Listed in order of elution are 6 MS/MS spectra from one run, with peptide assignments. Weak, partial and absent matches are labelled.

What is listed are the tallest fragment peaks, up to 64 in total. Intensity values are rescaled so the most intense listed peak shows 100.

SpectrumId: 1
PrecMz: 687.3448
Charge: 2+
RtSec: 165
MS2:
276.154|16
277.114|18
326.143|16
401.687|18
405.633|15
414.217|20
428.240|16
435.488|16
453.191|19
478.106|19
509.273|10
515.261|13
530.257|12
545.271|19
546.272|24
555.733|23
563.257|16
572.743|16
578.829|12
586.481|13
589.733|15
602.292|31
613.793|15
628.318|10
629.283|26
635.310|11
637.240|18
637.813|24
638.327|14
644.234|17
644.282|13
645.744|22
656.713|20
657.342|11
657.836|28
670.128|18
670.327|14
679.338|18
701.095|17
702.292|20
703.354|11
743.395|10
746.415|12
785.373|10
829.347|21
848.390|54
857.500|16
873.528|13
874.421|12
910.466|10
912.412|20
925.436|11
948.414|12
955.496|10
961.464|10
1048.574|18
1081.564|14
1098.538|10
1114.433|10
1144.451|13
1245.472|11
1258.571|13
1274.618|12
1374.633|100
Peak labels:
ion	m/z
y6	848.390
y9^2	602.292
y10^2	637.813
y5-H2O	702.292
y8^2	545.271
y2	276.154
y10	1274.618
b9	1098.538
b5-NH3	509.273
Suggested sequence: VANQIKE(+57.02)EEEK
Estimated confidence: long shot
Competing matches: VANQIKEE(+57.02)EEK - long shot; VANQIKEEE(+57.02)EK - long shot; VANQIK(+57.02)EEEEK - long shot

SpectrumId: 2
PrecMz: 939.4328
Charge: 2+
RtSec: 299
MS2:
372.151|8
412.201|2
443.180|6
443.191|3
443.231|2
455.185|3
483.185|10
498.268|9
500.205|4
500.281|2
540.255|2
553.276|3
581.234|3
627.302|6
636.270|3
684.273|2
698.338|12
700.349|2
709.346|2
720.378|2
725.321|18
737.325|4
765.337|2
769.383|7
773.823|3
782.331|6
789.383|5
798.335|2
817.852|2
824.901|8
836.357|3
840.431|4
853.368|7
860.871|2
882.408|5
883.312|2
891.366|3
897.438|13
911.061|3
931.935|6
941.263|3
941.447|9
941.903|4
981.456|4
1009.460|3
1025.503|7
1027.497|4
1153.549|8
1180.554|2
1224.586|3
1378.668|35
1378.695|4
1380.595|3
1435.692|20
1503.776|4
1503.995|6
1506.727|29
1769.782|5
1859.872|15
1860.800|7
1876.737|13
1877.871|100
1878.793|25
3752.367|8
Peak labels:
ion	m/z
p	1877.871
y16	1378.668
y18	1506.727
y17	1435.692
b9	725.321
y9	897.438
y6	698.338
y4	498.268
y20^2	824.901
y13	1153.549
b4	372.151
b11	853.368
y11	1025.503
y7	769.383
y5	627.302
b10	782.331
y19^2	789.383
y21^2	882.408
y8	840.431
b13	981.456
b6	500.205
b5	443.191
y14	1224.586
b8-H2O	636.270
b18	1380.595
b16	1180.554
y17-H2O^2	709.346
y12-NH3^2	540.255
Suggested sequence: (+57.02)-GDAAAGPGAGAGAGAAAEPEPR
Estimated confidence: likely
Competing matches: GD(+57.02)AAAGPGAGAGAGAAAEPEPR - long shot
Protein match: Nucleoredoxin (Nxn, P97346)
Species: Mus musculus

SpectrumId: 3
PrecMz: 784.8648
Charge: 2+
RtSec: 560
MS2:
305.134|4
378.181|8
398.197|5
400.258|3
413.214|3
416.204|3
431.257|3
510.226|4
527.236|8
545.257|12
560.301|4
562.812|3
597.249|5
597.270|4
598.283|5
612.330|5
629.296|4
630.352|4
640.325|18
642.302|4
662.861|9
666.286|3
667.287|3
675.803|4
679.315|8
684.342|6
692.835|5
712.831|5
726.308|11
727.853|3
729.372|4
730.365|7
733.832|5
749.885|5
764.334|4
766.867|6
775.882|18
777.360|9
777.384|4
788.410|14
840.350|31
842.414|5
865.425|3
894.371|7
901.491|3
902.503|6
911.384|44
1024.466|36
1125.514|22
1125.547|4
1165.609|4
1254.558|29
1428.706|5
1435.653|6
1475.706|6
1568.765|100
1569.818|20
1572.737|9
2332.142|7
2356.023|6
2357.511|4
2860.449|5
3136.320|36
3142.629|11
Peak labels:
ion	m/z
y7	911.384
y8	1024.466
y6	840.350
y10	1254.558
y9	1125.514
b7-H2O	640.325
b6	545.257
y5	726.308
b6-H2O	527.236
y7-NH3	894.371
y12^2	712.831
b8	729.372
y11-NH3^2	675.803
y4	597.270
Suggested sequence: SGGIETIANEYSD(+57.02)R
Estimated confidence: likely
Competing matches: SGGIETIANE(+57.02)YSDR - long shot

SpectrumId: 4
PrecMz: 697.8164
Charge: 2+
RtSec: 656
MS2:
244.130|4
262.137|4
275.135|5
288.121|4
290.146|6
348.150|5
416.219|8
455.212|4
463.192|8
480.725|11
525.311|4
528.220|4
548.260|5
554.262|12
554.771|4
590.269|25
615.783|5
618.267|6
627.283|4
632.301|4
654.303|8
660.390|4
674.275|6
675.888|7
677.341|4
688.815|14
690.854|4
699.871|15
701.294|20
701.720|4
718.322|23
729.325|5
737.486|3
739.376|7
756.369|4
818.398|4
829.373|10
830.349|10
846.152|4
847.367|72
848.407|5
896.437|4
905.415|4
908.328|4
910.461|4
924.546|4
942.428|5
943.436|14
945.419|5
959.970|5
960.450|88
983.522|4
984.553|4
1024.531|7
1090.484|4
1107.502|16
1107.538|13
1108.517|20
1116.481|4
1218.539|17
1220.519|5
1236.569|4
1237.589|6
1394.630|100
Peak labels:
ion	m/z
p	1394.630
y7	960.450
y6	847.367
y4	590.269
y5	718.322
y5-NH3	701.294
y9-H2O	1218.539
y7-NH3	943.436
p-H2O^2	688.815
y8	1107.538
y8^2	554.262
y7^2	480.725
y6-NH3	830.349
y10^2	654.303
y2	290.146
b8	942.428
b10	1220.519
y8-NH3	1090.484
y9	1236.569
b3	288.121
Suggested sequence: SAEFLEQHYDR
Estimated confidence: near certain
Competing matches: none found
Theoretical neutral mass: 1393.6262 Da
Protein match: Calcium-binding protein 39 (Cab39, Q06138)
Species: Mus musculus

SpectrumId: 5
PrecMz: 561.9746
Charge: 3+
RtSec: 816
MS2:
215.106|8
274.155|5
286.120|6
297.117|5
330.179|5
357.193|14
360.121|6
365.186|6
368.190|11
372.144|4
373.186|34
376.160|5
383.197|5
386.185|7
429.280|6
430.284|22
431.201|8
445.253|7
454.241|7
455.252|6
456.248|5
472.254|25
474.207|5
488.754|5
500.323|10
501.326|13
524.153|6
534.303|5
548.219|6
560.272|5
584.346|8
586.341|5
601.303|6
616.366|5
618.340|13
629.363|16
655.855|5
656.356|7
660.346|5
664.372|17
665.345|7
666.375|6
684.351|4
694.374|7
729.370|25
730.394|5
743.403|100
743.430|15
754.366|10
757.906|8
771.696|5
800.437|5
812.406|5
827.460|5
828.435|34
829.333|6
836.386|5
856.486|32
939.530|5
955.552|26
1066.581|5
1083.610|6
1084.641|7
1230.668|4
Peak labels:
ion	m/z
y7	743.403
b6	828.435
int PFQ	373.186
y8	856.486
y9	955.552
b5	729.370
int PFQV	472.254
y12^2	664.372
y6	629.363
b2	357.193
y5	500.323
b3	454.241
y12-NH3^2 isotope	656.356
b4	601.303
y4	429.280
y10	1083.610
y12-NH3^2	655.855
y10-NH3	1066.581
y11	1230.668
Suggested sequence: (+57.02)-LWPFQVINEAGKPK
Estimated confidence: likely
Competing matches: none found

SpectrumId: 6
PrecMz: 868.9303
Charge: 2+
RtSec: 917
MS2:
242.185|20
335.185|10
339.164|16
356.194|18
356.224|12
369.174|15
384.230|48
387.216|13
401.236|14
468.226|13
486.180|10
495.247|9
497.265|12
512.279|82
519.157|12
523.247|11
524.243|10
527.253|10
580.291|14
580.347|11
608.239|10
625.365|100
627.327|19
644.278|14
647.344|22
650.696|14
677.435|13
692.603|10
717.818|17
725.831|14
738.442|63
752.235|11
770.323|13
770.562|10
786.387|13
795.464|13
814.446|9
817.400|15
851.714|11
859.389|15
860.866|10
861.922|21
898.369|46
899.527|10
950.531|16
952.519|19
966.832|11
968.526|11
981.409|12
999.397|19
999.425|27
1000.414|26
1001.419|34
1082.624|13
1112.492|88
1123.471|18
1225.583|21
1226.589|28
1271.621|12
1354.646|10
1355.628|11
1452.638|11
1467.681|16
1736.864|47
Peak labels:
ion	m/z
b5	625.365
y10	1112.492
b4	512.279
b6	738.442
b3	384.230
y8	898.369
y11 isotope	1226.589
y9	999.425
y11	1225.583
a2	242.185
int INQ	356.194
b8-H2O	950.531
y13	1467.681
y13-NH3^2	725.831
b11	1271.621
a3	356.224
y9-H2O	981.409
b8	968.526
y5	523.247
b4-NH3	495.247
Suggested sequence: (+57.02)-VINQILTEMDGMSTK
Estimated confidence: likely
Competing matches: none found

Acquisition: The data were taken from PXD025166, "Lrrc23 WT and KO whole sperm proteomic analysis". Organism(s): Mus musculus. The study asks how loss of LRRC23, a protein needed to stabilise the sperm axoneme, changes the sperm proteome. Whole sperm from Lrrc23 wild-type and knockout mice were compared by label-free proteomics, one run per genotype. Enzymatic digestion was performed using trypsin. The data come from timsTOF Pro.